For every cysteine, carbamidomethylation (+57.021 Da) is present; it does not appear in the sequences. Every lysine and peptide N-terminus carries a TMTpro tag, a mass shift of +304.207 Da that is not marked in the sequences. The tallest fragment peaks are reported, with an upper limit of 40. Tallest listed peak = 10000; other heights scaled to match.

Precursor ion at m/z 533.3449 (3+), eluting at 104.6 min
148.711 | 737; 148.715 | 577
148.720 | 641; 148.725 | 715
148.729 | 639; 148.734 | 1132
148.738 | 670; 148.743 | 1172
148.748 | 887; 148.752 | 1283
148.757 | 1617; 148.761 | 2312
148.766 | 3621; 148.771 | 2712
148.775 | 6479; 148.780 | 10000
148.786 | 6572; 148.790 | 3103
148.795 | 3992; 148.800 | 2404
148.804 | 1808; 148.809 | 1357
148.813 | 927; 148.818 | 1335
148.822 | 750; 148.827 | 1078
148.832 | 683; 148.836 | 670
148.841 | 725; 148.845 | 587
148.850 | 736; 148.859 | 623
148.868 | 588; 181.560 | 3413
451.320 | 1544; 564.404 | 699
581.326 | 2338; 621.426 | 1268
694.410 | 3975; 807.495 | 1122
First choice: EFLIAVGLK
ID confidence: strong, 90%
Calculated monoisotopic mass: 1597.0100 Da | Mass error: +1.8 ppm | Backbone bonds with an ion: 6 of 8 | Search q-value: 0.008 | Source protein: Autophagy-related protein 2 homolog B (ATG2B, Q96BY7)
Annotated peaks:
451.320 → y1
564.404 → y2
581.326 → b2
621.426 → y3
694.410 → b3
807.495 → b4

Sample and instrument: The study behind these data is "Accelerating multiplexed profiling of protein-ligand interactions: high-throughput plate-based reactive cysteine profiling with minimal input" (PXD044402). The sample was sourced from Homo sapiens. Conditions of this sample: strain: HEK293T; material: cell lysate; extract: DBIA-labelled cysteine peptides, streptavidin enrichment. Proteolytic enzyme: trypsin. Acquired on Orbitrap Eclipse with HCD.